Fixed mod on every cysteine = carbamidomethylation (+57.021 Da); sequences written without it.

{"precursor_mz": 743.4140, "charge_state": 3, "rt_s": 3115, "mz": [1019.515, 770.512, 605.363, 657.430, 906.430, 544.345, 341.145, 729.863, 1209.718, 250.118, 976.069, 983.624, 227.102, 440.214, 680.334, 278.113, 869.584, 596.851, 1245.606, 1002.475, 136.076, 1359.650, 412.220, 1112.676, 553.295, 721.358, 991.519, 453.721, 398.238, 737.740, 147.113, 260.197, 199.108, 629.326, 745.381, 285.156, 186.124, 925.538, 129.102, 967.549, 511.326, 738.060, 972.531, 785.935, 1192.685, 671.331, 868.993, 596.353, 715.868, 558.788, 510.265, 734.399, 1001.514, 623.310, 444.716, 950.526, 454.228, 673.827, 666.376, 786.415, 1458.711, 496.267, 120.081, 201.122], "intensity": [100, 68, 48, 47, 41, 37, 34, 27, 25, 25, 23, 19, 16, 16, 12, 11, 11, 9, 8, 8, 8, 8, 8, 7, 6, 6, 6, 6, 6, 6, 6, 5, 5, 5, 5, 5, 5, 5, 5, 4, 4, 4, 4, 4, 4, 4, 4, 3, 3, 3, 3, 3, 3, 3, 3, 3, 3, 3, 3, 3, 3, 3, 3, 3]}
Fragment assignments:
- b8, 1019.515
- y7, 770.512
- y11++, 605.363
- y6, 657.430
- b7, 906.430
- y5, 544.345
- int. PEN, 341.145
- b12++, 729.863
- y11, 1209.718
- a2, 250.118
- y17++, 976.069
- y9, 983.624
- int. PE, 227.102
- int. PENV, 440.214
- b11++, 680.334
- b2, 278.113
- y8, 869.584
- y11-NH3++, 596.851
- b10, 1245.606
- b8-NH3, 1002.475
- immonium Y, 136.076
- b11, 1359.650
- y10, 1112.676
- int. PENVL, 553.295
- b12-NH3++, 721.358
- a8, 991.519
- b7++, 453.721
- int. LIGN, 398.238
- precursor-NH3+++, 737.740
- y1, 147.113
- y2, 260.197
- int. PE-CO, 199.108
- int. IGN, 285.156
- y16++, 925.538
- y1-H2O, 129.102
- y17-NH3++, 967.549
- y11-NH3, 1192.685
- b11-H2O++, 671.331
- y15++, 868.993
- y11-H2O++, 596.353
- b9++, 558.788
- b8++, 510.265
- b8-H2O, 1001.514
- b10++, 623.310
- b7-H2O++, 444.716
- int. IPEN, 454.228
- b13++, 786.415
- b12, 1458.711
Ranking: {"NYTIREEIPENVLIGNLLK": "99%"}
Modifications: none
Elemental formula: C100H166N26O31
Bond coverage: 13 of 18
Observed mass: 2227.220 Da
Residues whose order the peaks leave open: N1-Y2, R5-E7, G15-L17

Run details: Sample details: run type: standard. Ions fragmented via HCD. Origin: chemical peptide synthesis.